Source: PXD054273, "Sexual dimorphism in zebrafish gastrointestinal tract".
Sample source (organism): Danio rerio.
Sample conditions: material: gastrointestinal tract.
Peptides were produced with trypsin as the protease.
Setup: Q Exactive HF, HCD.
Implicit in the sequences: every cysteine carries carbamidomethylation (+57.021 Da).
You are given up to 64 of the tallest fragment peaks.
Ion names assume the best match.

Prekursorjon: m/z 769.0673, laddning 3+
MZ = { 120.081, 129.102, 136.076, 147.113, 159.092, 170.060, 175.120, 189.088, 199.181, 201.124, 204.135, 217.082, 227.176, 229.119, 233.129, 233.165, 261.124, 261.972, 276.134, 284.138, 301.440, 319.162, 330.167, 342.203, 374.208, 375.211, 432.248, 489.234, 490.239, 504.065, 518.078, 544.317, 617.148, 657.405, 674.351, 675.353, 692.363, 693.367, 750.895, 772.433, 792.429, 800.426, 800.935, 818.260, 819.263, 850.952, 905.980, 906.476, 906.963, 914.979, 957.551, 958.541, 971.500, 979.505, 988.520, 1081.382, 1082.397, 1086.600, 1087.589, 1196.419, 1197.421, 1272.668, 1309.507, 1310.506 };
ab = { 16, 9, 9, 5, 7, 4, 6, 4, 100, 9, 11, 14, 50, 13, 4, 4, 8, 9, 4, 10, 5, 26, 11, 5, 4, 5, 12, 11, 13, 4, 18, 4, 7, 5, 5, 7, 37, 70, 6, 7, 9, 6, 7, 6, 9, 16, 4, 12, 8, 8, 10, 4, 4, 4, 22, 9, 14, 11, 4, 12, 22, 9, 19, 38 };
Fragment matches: y1 = 175.120, y5 = 544.317, y6 = 657.405, y7 = 772.433, y9 = 957.551, y10 = 1086.600, y11 = 1272.668, y13 2+ = 750.895, y14 2+ = 800.426, y15 2+ = 850.952, y16 2+ = 914.979, y17 2+ = 988.520, b2 = 217.082, b3 = 330.167, y16-H2O 2+ = 905.980, y16-NH3 2+ = 906.476, y17-H2O 2+ = 979.505, a2 = 189.088, Imm-F = 120.081, Imm-W = 159.092
Likeliest peptide: TDIFQTVDLWEGKDLAAVQR
Confidence in the match: 99%
Chemical formula: C103H161N27O33
Matched intensity: 22%
Bond coverage: 13 of 19
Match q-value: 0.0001
Precursor neutral mass: 2304.180 Da